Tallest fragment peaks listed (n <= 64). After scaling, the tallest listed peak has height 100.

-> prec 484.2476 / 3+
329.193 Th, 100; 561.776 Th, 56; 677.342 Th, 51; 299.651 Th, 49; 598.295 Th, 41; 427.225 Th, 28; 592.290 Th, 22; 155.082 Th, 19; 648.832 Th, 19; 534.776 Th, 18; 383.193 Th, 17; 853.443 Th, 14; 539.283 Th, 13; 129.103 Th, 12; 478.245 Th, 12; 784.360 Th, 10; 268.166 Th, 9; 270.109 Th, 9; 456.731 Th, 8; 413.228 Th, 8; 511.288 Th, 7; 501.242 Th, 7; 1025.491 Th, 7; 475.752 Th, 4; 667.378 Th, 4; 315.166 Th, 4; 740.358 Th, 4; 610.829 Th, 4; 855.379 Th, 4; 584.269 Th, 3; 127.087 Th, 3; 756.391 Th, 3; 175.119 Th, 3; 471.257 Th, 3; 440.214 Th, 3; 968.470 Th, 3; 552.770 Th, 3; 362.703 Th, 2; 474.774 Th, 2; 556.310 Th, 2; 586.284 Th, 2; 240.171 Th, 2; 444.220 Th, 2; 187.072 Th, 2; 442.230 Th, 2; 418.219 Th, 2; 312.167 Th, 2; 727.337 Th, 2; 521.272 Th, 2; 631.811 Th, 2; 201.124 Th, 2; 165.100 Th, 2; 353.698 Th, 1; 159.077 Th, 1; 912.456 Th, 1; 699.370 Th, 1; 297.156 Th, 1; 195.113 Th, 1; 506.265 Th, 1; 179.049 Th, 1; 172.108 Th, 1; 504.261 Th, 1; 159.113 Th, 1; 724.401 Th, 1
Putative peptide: PGLDGVKGEPGDPGR
Estimated probability: 99%
Modified residues: none; Molecular formula: C61H99N19O22; Error: -0.2 ppm; Explained intensity: 89%; Backbone bonds with an ion: 13 of 14
Identified fragments:
329.193 Th, 100 [y3]; 561.776 Th, 56 [b12 2+]; 677.342 Th, 51 [y14 2+]; 299.651 Th, 49 [y6 2+]; 598.295 Th, 41 [y6]; 427.225 Th, 28 [b9 2+]; 592.290 Th, 22 [y12 2+]; 155.082 Th, 19 [b2]; 648.832 Th, 19 [y13 2+]; 534.776 Th, 18 [y11 2+]; 383.193 Th, 17 [b4]; 853.443 Th, 14 [b9]; 539.283 Th, 13 [b6]; 129.103 Th, 12 [unassigned]; 478.245 Th, 12 [p-H2O 3+]; 784.360 Th, 10 [y8]; 268.166 Th, 9 [b3]; 270.109 Th, 9 [int PGD]; 456.731 Th, 8 [y9 2+]; 413.228 Th, 8 [unassigned]; 511.288 Th, 7 [a6]; 501.242 Th, 7 [y5]; 1025.491 Th, 7 [unassigned]; 475.752 Th, 4 [b10 2+]; 667.378 Th, 4 [b7]; 315.166 Th, 4 [int KGE]; 740.358 Th, 4 [unassigned]; 610.829 Th, 4 [unassigned]; 855.379 Th, 4 [unassigned]; 584.269 Th, 3 [unassigned]; 127.087 Th, 3 [a2]; 756.391 Th, 3 [unassigned]; 175.119 Th, 3 [y1]; 471.257 Th, 3 [unassigned]; 440.214 Th, 3 [b5]; 968.470 Th, 3 [unassigned]; 552.770 Th, 3 [b12-H2O 2+]; 362.703 Th, 2 [b8 2+]; 474.774 Th, 2 [unassigned]; 556.310 Th, 2 [unassigned]; 586.284 Th, 2 [unassigned]; 240.171 Th, 2 [a3]; 444.220 Th, 2 [y4]; 187.072 Th, 2 [int GE]; 442.230 Th, 2 [unassigned]; 418.219 Th, 2 [b9-H2O 2+]; 312.167 Th, 2 [y3-NH3]; 727.337 Th, 2 [y7]; 521.272 Th, 2 [b6-H2O]; 631.811 Th, 2 [unassigned]; 201.124 Th, 2 [unassigned]; 165.100 Th, 2 [y3 2+]; 353.698 Th, 1 [b8-H2O 2+]; 159.077 Th, 1 [int GE-CO]; 912.456 Th, 1 [y9]; 699.370 Th, 1 [unassigned]; 297.156 Th, 1 [int KGE-H2O]; 195.113 Th, 1 [unassigned]; 506.265 Th, 1 [y10 2+]; 179.049 Th, 1 [unassigned]; 172.108 Th, 1 [unassigned]; 504.261 Th, 1 [b11 2+]; 159.113 Th, 1 [unassigned]; 724.401 Th, 1 [b8]

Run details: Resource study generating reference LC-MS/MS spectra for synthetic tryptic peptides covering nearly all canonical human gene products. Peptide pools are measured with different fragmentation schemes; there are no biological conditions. The sample: run type: standard. The technique used to fragment the peptides was HCD. The sample consists of synthetic peptides.